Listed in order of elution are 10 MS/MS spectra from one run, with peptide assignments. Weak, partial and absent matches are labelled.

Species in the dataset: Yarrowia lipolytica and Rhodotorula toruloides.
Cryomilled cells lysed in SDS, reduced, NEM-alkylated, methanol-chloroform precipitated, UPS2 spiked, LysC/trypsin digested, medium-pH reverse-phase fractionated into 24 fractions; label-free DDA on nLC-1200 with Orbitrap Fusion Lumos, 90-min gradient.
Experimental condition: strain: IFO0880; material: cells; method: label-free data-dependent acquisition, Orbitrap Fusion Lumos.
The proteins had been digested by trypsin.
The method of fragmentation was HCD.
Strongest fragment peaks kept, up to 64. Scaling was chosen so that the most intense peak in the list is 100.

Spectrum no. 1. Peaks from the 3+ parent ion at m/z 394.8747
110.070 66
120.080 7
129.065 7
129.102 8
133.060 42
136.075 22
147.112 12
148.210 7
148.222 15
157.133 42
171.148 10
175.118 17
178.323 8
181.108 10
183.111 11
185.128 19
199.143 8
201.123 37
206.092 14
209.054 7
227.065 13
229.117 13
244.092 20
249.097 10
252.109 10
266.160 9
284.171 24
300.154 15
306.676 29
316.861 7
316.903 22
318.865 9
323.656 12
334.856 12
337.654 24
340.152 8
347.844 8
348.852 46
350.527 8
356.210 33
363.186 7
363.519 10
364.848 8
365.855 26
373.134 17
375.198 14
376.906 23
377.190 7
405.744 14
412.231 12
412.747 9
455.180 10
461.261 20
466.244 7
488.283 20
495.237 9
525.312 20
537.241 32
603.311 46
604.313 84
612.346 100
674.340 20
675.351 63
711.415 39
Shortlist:
#1 DQEVVSLQHK - 99%
Mods: none; Mass error: -1.5 ppm
Peak assignments:
110.070 imm(H)
129.102 y1-18
147.112 y1
227.065 b2-17
244.092 b2
266.160 y2-18
284.171 y2
306.676 y5(2+)
356.210 y6(2+)
373.134 b3
405.744 y7(2+)
412.231 y3
455.180 b4-17
461.261 y8-18(2+)
525.312 y4
612.346 y5
711.415 y6

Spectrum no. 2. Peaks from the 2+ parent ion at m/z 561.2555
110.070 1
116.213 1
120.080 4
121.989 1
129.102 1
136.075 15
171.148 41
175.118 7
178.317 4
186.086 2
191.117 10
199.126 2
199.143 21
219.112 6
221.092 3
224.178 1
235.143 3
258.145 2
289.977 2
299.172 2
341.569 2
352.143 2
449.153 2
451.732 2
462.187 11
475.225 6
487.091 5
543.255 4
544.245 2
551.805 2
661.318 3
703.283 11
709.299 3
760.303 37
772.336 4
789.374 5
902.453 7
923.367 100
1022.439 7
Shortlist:
#1 VVYGC[Nethylmaleimide]ANDR - 99%
Mods: N-ethylmaleimide on C5; Mass error: -0.6 ppm
Peak assignments:
136.075 imm(Y)
171.148 a2
175.118 y1
186.086 AN internal
199.143 b2
221.092 YG internal
352.143 y5(2+)
462.187 y7(2+)
475.225 y4
703.283 y5
760.303 y6
923.367 y7
1022.439 y8

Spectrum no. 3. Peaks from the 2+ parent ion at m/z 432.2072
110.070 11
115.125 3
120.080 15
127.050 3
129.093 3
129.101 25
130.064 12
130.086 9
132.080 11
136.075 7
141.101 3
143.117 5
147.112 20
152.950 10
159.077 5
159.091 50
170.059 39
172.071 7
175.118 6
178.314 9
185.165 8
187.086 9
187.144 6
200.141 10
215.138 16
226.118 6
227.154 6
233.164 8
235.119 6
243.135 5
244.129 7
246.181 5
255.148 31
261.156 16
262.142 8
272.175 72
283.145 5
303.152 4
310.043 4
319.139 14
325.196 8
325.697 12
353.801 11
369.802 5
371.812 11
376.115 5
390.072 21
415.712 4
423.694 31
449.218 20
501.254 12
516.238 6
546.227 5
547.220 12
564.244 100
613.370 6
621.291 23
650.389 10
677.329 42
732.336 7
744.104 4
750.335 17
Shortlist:
#1 WIDGMNK - 98%
Mods: none; Mass error: -1.0 ppm
Peak assignments:
129.101 y1-18
130.086 y1-17
147.112 y1
159.091 imm(W)
244.129 y2-17
261.156 y2
272.175 a2
423.694 precursor-17(2+)
449.218 y4
547.220 y5-17
564.244 y5
677.329 y6

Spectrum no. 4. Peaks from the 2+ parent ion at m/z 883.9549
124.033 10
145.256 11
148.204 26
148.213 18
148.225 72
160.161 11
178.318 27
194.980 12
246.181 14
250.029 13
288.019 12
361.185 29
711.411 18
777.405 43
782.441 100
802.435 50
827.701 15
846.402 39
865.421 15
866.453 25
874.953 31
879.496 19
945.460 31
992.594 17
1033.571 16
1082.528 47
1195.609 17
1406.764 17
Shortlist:
#1 NVSGTLLHVTPTADGER - 90%
Mods: none; Mass error: -0.4 ppm
Peak assignments:
361.185 y3
777.405 y15(2+)
846.402 y8
874.953 precursor-18(2+)
945.460 y9
1082.528 y10
1195.609 y11

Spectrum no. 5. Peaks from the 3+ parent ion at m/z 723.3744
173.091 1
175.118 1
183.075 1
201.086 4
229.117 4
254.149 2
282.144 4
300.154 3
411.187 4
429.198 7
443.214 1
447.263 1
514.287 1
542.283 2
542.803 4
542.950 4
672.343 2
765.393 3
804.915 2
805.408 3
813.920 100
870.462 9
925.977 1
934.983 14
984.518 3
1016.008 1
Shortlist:
#1 EAVEIPSVSGDASYRPHVVR - 90%
Mods: none; Mass error: -0.4 ppm
Peak assignments:
173.091 a2
175.118 y1
183.075 b2-18
201.086 b2
229.117 VE internal
282.144 b3-18
300.154 b3
411.187 b4-18
429.198 b4
514.287 a5
542.283 b5
542.803 y9(2+)
672.343 y12(2+)
765.393 y14(2+)
804.915 y15-18(2+)
805.408 y15-17(2+)
813.920 y15(2+)
870.462 y16(2+)
925.977 y17-18(2+)
934.983 y17(2+)
984.518 y18(2+)

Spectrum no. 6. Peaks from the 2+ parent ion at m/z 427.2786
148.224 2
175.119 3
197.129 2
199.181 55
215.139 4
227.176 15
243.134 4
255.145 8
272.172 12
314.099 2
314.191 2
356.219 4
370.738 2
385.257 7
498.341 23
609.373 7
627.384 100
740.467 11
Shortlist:
#1 LIEIIPR - 60%
#2 ILELLPR - 30%
#3 LLELLPR - 5%
Leucine and isoleucine cannot be told apart here.
Peak assignments under the best match:
175.119 y1
199.181 a2
215.139 IE-28 internal
227.176 b2
243.134 IE internal
255.145 y2-17
272.172 y2
356.219 b3
370.738 y6(2+)
385.257 y3
498.341 y4
609.373 y5-18
627.384 y5
740.467 y6

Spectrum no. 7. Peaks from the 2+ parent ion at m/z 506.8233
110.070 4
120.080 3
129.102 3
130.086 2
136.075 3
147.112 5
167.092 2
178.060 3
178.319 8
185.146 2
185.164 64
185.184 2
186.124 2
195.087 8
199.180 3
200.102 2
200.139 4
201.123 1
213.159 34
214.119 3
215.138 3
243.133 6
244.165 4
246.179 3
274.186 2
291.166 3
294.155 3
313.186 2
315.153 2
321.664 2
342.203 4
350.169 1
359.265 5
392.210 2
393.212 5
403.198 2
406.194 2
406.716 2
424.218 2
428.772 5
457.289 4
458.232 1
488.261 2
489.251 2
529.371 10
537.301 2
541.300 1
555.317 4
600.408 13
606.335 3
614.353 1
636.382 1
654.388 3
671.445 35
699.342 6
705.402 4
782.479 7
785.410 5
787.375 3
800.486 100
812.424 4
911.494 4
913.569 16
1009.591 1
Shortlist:
#1 VLEAAGLLVK - 99%
Mods: none; Mass error: -0.8 ppm
Peak assignments:
129.102 y1-18
130.086 y1-17
147.112 y1
185.164 a2
200.102 AAG internal
213.159 b2
215.138 LE-28 internal
243.133 LE internal
246.179 y2
313.186 AAGL internal
342.203 b3
359.265 y3
457.289 y9(2+)
529.371 y5
541.300 b6
600.408 y6
654.388 b7
671.445 y7
782.479 y8-18
800.486 y8
913.569 y9

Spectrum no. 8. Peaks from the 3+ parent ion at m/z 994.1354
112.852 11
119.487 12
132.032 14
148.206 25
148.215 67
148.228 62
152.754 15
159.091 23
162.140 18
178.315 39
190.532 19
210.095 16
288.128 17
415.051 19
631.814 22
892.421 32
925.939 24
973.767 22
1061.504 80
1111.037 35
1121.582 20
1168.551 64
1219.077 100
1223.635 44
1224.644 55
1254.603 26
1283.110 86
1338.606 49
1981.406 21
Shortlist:
#1 WTQGATDVTAVTGVSEDGLLMDSADRER - 90%
Mods: none; Mass error: -1.2 ppm
Peak assignments:
159.091 imm(W)
631.814 y11(2+)
925.939 y17(2+)
1061.504 y20(2+)
1111.037 y21(2+)
1168.551 y22(2+)
1219.077 y23(2+)
1254.603 y24(2+)
1283.110 y25(2+)
1338.606 y26-17(2+)

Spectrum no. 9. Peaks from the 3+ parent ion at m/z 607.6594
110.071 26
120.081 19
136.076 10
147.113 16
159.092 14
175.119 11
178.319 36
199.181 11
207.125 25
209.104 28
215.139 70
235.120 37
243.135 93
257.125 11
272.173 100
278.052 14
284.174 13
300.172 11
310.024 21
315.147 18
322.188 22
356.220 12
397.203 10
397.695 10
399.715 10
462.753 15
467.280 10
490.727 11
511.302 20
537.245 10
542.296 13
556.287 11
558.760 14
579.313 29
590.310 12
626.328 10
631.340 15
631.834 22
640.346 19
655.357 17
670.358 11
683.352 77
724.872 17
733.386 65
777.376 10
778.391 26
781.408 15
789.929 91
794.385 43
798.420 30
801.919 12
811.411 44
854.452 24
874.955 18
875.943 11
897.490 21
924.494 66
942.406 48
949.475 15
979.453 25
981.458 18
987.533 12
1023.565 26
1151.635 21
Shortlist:
#1 LELWQQVLQGDNLHK - 99%
Mods: none; Mass error: -0.9 ppm
Peak assignments:
110.071 imm(H)
147.113 y1
159.092 imm(W)
215.139 a2
243.135 b2
257.125 QQ internal
284.174 y2
300.172 LW internal
315.147 WQ internal
356.220 b3
397.203 y7-18(2+)
397.695 y7-17(2+)
462.753 y8(2+)
511.302 y4
542.296 b4
626.328 y5
631.340 y11-18(2+)
631.834 y11-17(2+)
640.346 y11(2+)
670.358 b5
683.352 y6
724.872 y12-17(2+)
733.386 y12(2+)
781.408 y13-17(2+)
789.929 y13(2+)
794.385 y7-17
798.420 b6
811.411 y7
854.452 y14(2+)
897.490 b7
924.494 y8
1023.565 y9
1151.635 y10

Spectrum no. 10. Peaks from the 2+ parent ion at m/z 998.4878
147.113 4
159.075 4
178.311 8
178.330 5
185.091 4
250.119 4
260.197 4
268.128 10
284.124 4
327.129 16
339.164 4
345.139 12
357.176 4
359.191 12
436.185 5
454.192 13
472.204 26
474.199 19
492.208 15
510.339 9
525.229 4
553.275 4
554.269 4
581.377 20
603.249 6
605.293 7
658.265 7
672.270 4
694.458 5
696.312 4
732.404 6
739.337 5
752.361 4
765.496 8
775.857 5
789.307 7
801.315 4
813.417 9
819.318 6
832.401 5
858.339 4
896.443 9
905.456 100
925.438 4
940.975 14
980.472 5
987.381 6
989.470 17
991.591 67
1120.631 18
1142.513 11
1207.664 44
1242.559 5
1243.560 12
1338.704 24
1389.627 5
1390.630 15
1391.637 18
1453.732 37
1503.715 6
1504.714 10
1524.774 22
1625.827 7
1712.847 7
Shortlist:
#1 DAPSTADMSEPEAIAHLLK - 99%
Mods: none; Mass error: -0.4 ppm
Peak assignments:
147.113 y1
159.075 a2
185.091 PS internal
260.197 y2
284.124 b3
357.176 APST internal
454.192 b5-18
472.204 b5
510.339 y4
525.229 b6-18
581.377 y5
658.265 b7
694.458 y6
765.496 y7
789.307 b8
813.417 y15(2+)
896.443 y17-18(2+)
905.456 y17(2+)
925.438 b18(2+)
940.975 y18(2+)
987.381 b10-18
989.470 precursor-18(2+)
991.591 y9
1120.631 y10
1207.664 y11
1338.704 y12
1453.732 y13
1524.774 y14
1625.827 y15
1712.847 y16